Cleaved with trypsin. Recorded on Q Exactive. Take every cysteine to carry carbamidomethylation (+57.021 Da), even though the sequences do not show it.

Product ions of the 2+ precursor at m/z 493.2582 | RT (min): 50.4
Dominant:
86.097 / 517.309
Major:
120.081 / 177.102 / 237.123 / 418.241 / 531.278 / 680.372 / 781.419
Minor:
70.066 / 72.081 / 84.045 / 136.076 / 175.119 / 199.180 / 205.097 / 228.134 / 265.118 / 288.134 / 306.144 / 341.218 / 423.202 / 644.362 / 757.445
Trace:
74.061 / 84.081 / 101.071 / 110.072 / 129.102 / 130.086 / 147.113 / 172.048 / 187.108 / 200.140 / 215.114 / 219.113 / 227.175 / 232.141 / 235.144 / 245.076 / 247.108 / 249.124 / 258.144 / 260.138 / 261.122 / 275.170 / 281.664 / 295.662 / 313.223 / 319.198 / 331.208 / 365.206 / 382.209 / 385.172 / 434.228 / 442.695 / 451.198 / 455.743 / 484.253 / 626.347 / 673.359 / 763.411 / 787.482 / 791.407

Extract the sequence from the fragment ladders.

The precursor is at m/z 493.2582, its charge is 2+, and its neutral mass is 984.502 Da.

The y series is read from the C-terminus and starts from water plus a proton (19.018):
y1 175.119: +156.101 = R
y2 232.141: +57.022 = G
y3 331.208: +99.067 = V
y4 418.241: +87.033 = S
y5 517.309: +99.068 = V
y6 680.372: +163.063 = Y
y7 781.419: +101.047 = T
Intact peptide (MH+) less the final y ion: 204.09 = a gap (could be F + G, in either order)

The b series goes from the N-terminus, and its starting value is a proton (1.007):
b2 205.097: +204.090 = a gap (could be F + G, in either order)
b3 306.144: +101.047 = T

These steps get as far as <204.090>TYVSVGR, leaving the gaps open.

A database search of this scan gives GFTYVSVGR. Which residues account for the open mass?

GF weighs 204.090, for the gap of 204.090.
The peptide's calculated mass is 984.503 Da.

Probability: 0.99
Annotated peaks:
- 72.081: immonium V
- 74.061: immonium T
- 120.081: immonium F
- 136.076: immonium Y
- 175.119: y(1)
- 177.102: a(2)
- 187.108: int VS
- 205.097: b(2)
- 215.114: y(2)-NH3
- 232.141: y(2)
- 237.123: int TY-CO
- 247.108: int TY-H2O
- 249.124: int FT
- 265.118: int TY
- 288.134: b(3)-H2O
- 306.144: b(3)
- 331.208: y(3)
- 382.209: y(7)-H2O²⁺
- 418.241: y(4)
- 451.198: b(4)-H2O
- 455.743: y(8)-H2O²⁺
- 484.253: parent-H2O²⁺
- 517.309: y(5)
- 680.372: y(6)
- 763.411: y(7)-H2O
- 781.419: y(7)
Probable second peptide in the scan: GGIIIPDTAK/2 at m/z 492.79, with y(1) 147.113, b(3) 228.134, y(3) 319.198, b(4) 341.218, y(5) 531.278, y(6) 644.362, y(7) 757.445